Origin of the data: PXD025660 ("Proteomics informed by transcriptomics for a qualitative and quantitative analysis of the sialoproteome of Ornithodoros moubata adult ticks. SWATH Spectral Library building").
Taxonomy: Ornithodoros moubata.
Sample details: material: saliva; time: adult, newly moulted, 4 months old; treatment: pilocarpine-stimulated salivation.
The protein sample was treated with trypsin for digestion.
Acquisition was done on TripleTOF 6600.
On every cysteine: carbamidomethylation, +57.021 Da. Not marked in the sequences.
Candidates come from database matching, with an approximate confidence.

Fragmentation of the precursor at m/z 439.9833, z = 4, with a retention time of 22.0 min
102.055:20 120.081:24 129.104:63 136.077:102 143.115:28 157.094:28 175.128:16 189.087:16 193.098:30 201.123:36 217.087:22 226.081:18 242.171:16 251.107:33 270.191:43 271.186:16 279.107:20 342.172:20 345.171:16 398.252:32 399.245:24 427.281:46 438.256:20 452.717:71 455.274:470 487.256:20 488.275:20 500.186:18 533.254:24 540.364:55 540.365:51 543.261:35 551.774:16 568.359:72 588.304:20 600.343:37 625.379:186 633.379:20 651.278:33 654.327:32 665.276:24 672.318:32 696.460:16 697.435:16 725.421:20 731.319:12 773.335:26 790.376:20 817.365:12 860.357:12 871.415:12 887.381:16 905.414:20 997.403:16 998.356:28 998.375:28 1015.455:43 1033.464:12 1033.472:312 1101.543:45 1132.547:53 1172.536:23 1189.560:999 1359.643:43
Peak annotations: y5^2 at 345.171, y6 at 790.376, y7^2 at 452.717, y8 at 1033.464, y9 at 1132.547, y10 at 1189.560, b2 at 270.191, b3 at 398.252, b4 at 455.274, b5 at 568.359, b6 at 625.379, y4-NH3 at 543.261, y8-H2O at 1015.455, y10-NH3 at 1172.536, a4 at 427.281, a5 at 540.364, internal GV-CO at 129.104, internal GV at 157.094, immonium E at 102.055
Peptide call: RLQGIGVENTEDNRR (0.99)
Modifications: none
Calculated mass: 1755.8976 Da
Cleavages seen: 9 of 14
Protein match: Fructose-bisphosphate aldolase (A0A1Z5LFF1)
Position in protein: 43-57
Order not shown by the fragments: R1-L2, E11-R15